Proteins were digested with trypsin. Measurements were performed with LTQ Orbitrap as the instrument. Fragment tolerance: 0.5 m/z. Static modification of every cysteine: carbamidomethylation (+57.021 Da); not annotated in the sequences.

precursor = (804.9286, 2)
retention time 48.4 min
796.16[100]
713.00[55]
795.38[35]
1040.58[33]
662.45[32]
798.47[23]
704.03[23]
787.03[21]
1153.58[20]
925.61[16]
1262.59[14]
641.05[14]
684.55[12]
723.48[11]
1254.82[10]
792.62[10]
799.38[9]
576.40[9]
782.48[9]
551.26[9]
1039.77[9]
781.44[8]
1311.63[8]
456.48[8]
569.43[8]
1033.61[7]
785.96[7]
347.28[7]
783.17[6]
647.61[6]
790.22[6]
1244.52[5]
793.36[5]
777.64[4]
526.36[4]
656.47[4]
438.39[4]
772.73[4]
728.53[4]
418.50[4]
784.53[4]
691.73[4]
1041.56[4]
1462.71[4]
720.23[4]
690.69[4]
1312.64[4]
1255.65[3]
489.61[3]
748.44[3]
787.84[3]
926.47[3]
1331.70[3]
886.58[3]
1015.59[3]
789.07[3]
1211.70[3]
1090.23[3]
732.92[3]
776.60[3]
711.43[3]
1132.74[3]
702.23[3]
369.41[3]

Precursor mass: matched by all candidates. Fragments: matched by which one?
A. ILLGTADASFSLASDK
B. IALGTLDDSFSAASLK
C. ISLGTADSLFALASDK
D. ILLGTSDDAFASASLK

Best fit: B
Counting the matched b and y ions gives 7 for A, 21 for B, 3 for C and 10 for D.

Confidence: 0.99
Marked peaks: {"y3": 347.28, "y4": 418.50, "y6": 576.40, "y7": 723.48, "y9": 925.61, "y10": 1040.58, "y11": 1153.58, "y12": 1254.82, "y13": 1311.63, "y14++": 713.00, "y15++": 748.44, "b5": 456.48, "b6": 569.43, "b7": 684.55, "b9": 886.58, "b10": 1033.61, "b13": 1262.59, "b15": 1462.71, "y8-H2O": 792.62, "y14-H2O++": 704.03, "b5-H2O": 438.39, "b6-H2O": 551.26, "b8-H2O": 781.44, "b10-H2O": 1015.59, "b14-H2O": 1331.70, "precursor-H2O++": 796.16, "y9 13C": 926.47, "y10 13C": 1041.56, "y12 13C": 1255.65, "y13 13C": 1312.64}